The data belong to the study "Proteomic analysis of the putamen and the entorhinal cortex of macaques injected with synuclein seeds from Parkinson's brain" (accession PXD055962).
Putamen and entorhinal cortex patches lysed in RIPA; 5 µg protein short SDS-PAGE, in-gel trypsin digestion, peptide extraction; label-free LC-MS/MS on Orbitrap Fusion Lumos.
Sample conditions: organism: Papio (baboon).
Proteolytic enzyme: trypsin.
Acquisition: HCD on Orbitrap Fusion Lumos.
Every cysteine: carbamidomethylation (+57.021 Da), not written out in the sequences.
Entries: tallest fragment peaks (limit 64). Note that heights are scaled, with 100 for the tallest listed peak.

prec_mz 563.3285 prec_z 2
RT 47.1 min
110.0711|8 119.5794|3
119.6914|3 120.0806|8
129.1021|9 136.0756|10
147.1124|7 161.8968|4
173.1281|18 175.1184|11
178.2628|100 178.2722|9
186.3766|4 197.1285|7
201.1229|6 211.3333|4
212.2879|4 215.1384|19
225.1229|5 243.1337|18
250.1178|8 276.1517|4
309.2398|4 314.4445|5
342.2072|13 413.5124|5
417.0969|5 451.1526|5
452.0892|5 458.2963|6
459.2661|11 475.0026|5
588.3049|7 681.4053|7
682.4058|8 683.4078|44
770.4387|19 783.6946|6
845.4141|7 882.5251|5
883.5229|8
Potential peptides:
- ELLSPGAPLTK	99%
Chemical formula: C51H88N12O16
Monoisotopic mass: 1124.6441 Da
Error: -1.5 ppm
Intensity explained: 33%
Cleavages seen: 5 of 10
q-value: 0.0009
Source protein: Hyccin PI4KA lipid kinase complex subunit 2 (HYCC2, A0A096NBZ2)
Protein positions: 505-515
Order not shown by the fragments: E1-L2, P5-A7, P8-T10
Peak labels:
110.0711|8(n/a) 119.5794|3(n/a)
119.6914|3(n/a) 120.0806|8(n/a)
129.1021|9(y1-H2O) 136.0756|10(n/a)
147.1124|7(y1) 161.8968|4(n/a)
173.1281|18(n/a) 175.1184|11(n/a)
178.2628|100(n/a) 178.2722|9(n/a)
186.3766|4(n/a) 197.1285|7(n/a)
201.1229|6(n/a) 211.3333|4(n/a)
212.2879|4(n/a) 215.1384|19(a2)
225.1229|5(b2-H2O) 243.1337|18(b2)
250.1178|8(n/a) 276.1517|4(n/a)
309.2398|4(n/a) 314.4445|5(n/a)
342.2072|13(y7^2+) 413.5124|5(n/a)
417.0969|5(n/a) 451.1526|5(n/a)
452.0892|5(n/a) 458.2963|6(y4)
459.2661|11(n/a) 475.0026|5(n/a)
588.3049|7(n/a) 681.4053|7(n/a)
682.4058|8(n/a) 683.4078|44(y7)
770.4387|19(y8) 783.6946|6(n/a)
845.4141|7(n/a) 882.5251|5(n/a)
883.5229|8(y9)